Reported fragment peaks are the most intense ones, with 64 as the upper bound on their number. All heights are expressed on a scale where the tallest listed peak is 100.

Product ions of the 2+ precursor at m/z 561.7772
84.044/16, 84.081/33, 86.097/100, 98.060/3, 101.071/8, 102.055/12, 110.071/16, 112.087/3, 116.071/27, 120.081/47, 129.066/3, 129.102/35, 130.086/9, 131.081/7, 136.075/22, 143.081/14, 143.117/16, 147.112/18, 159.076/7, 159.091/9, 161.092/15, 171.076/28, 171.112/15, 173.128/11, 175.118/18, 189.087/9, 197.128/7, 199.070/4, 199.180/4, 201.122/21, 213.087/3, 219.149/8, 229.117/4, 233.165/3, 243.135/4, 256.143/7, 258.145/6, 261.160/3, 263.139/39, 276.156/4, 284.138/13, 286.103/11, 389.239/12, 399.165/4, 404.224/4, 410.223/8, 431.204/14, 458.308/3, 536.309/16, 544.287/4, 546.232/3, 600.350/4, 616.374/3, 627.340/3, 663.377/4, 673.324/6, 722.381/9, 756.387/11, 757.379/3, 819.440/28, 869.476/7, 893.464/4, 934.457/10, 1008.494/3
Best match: STDPWFLEK (0.99)
Error: +0.5 ppm
Matched intensity: 61%
Ion assignments: 84.044 E-H2O immonium | 84.081 K-NH3 immonium | 86.097 L/I immonium | 102.055 E immonium | 120.081 F immonium | 129.102 y1-H2O | 130.086 y1-NH3 | 147.112 y1 | 159.091 W immonium | 161.092 a2 | 171.076 b2-H2O | 189.087 b2 | 213.087 int(DP) | 233.165 int(FL-CO) | 243.135 int(LE) | 256.143 int(PW-CO) | 258.145 y2-H2O | 261.160 int(FL) | 276.156 y2 | 284.138 int(PW) | 286.103 b3-H2O | 389.239 y3 | 399.165 int(DPW) | 410.223 y6²⁺ | 431.204 int(PWF) | 536.309 y4 | 544.287 int(PWFL) | 546.232 int(DPWF) | 722.381 y5 | 819.440 y6 | 934.457 y7

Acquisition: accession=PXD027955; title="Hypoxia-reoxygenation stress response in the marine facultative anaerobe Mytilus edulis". Biological source: Mytilus edulis. Experimental condition: material: digestive gland mitochondria; extract: phosphoprotein enrichment; treatment: hypoxia-reoxygenation (10 min anoxia, 15 min reoxygenation). Digestion enzyme: trypsin. MS/MS acquired on Q Exactive.